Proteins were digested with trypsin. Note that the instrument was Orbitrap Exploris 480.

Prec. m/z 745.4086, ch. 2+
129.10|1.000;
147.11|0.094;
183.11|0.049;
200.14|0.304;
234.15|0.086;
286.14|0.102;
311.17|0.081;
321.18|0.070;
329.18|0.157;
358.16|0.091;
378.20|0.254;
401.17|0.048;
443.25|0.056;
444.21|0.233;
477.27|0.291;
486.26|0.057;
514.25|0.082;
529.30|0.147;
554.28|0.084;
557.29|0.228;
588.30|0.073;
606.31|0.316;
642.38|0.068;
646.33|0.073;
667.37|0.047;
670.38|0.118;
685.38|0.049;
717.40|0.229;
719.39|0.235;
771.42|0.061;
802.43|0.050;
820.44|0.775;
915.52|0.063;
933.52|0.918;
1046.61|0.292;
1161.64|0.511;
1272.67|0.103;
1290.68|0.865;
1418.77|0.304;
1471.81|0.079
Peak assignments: 129.10 = y1-H2O | 147.11 = y1 | 183.11 = b2-NH3 | 200.14 = b2 | 234.15 = y2 | 286.14 = int(EVG) | 311.17 = b3-H2O | 321.18 = y3 | 329.18 = b3 | 358.16 = int(EDI) | 378.20 = y4 | 443.25 = int(DIIT) | 444.21 = b4 | 477.27 = y5 | 486.26 = int(KEDI) | 529.30 = a5 | 557.29 = b5 | 588.30 = y6-H2O | 606.31 = y6 | 642.38 = a6 | 670.38 = b6 | 719.39 = y7 | 771.42 = b7 | 802.43 = y8-H2O | 820.44 = y8 | 915.52 = y9-H2O | 933.52 = y9 | 1046.61 = y10 | 1161.64 = y11 | 1272.67 = y12-H2O | 1290.68 = y12 | 1418.77 = y13
Ranked matches:
  AKEDIITIEVGSSK, high, 99%
PTMs: none | Monoisotopic mass: 1488.8035 Da | Error: -0.6 ppm | Share of listed intensity explained: 92% | Bond coverage: 13 of 13